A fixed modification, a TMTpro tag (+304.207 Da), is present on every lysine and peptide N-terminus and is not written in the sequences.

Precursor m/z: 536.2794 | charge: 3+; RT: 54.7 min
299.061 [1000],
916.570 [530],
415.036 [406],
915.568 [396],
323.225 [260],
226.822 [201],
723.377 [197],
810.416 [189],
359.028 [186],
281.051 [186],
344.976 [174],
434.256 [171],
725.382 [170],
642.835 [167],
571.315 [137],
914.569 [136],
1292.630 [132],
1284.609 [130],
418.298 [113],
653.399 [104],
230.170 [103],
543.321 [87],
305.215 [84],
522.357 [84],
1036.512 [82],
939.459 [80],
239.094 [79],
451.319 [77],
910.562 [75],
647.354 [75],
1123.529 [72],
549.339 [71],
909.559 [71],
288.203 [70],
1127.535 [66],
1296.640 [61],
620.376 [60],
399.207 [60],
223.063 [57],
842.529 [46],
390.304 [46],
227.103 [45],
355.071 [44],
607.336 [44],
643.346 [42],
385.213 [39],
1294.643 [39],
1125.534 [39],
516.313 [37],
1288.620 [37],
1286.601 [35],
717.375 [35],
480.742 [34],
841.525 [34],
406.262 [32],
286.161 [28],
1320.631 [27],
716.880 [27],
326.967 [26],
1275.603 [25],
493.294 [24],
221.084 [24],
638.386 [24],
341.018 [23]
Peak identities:
- 288.203: y2 +LR
- 516.313: y4 +VE
- 647.354: y5 +M
- 810.416: y6 +Y
- 939.459: y7 +E
- 1036.512: y8 +P
- 434.256: b1 +E
- 571.315: b2 +H
- 286.161: b2^2
- 399.207: b4^2 +PE
- 480.742: b5^2 +Y
- 406.262: a1
- 543.321: a2
- 305.215: cleaved tag
Best candidate: EHPEYMVELR (90%)
Modified residues: only the fixed ones; Molecular formula: C65[13C]7H112N16[15N]2O21S; Calculated mass: 1605.8146 Da; Error: +1.1 ppm; Matched intensity: 16%; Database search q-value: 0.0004; Observed mass: 1605.816 Da

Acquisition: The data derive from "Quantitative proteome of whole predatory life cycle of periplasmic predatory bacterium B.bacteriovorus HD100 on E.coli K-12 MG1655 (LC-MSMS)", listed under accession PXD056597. The sample derives from Bdellovibrio bacteriovorus HD100. Sample conditions: strain: HD100 and K-12 MG1655; material: cell pellet; genotype: wild type; medium: Ca/HEPES buffer. Enzyme: trypsin. Instrument = Orbitrap Fusion Lumos.